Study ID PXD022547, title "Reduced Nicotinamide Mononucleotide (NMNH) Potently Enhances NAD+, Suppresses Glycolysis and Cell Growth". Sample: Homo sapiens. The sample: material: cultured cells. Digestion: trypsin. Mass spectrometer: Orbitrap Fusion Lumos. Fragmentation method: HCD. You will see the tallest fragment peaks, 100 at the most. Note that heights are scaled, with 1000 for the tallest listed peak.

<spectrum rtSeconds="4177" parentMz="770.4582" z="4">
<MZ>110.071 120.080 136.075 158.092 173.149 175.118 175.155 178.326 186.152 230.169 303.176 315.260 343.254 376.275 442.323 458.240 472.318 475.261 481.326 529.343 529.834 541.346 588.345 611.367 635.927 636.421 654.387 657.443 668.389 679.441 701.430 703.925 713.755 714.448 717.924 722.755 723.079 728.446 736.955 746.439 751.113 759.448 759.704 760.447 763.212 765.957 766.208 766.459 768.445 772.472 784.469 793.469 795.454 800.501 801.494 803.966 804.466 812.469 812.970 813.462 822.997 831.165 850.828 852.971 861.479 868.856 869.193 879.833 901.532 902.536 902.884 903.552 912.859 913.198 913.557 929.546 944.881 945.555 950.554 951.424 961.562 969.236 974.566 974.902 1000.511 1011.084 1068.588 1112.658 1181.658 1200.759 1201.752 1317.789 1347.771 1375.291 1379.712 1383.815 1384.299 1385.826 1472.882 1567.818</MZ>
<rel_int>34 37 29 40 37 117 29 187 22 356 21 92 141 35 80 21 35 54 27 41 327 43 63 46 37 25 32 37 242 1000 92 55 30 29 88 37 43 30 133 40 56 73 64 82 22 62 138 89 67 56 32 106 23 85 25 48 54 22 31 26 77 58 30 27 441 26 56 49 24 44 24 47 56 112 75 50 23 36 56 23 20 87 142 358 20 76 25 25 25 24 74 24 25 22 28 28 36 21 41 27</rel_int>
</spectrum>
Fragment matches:
175.118 y1
303.176 y3
475.261 y5
588.345 y6
701.430 y7
800.501 y8
635.927 y10 2+
679.441 y11 2+
736.955 y12 2+
772.472 y13 2+
822.997 y14 2+
929.546 y16 2+
1011.084 y17 2+
1068.588 y18 2+
850.828 y20 3+
879.833 y21 3+
912.859 y22 3+
343.254 b1
442.323 b2
472.318 b5 2+
529.834 b6 2+
611.367 b7 2+
668.389 b8 2+
717.924 b9 2+
768.445 b10 2+
803.966 b11 2+
861.479 b12 2+
722.755 b14 3+
760.447 b15 3+
793.469 b16 3+
831.165 b17 3+
868.856 b18 3+
902.536 b19 3+
158.092 y1-NH3
458.240 y5-NH3
728.446 y12-NH3 2+
759.448 b10-H2O 2+
795.454 b11-NH3 2+
852.971 b12-NH3 2+
315.260 a1
765.957 parent-H2O 4+
766.208 parent-NH3 4+
136.075 immonium Y
230.169 intact tag
766.459 parent-NH3 4+ M+1
804.466 b11 2+ M+1
869.193 b18 3+ M+1
913.198 y22 3+ M+1
Candidates:
* [+229.1629]-IVSGK[+229.1629]DYNVTAN[+0.9840]SK[+229.1629]LVIITAGAR 99%
Modifications: a TMT 6/10/11-plex tag on the N-terminus, a TMT 6/10/11-plex tag on K5, deamidation on N12 and a TMT 6/10/11-plex tag on K14 | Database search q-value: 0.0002 | From protein: L-lactate dehydrogenase A chain (LDHA, P00338) | Location: 77-99 | Protein's organism: Homo sapiens | Observed mass: 3077.804 Da | Residues whose order the peaks leave open: G4-K5, G21-A22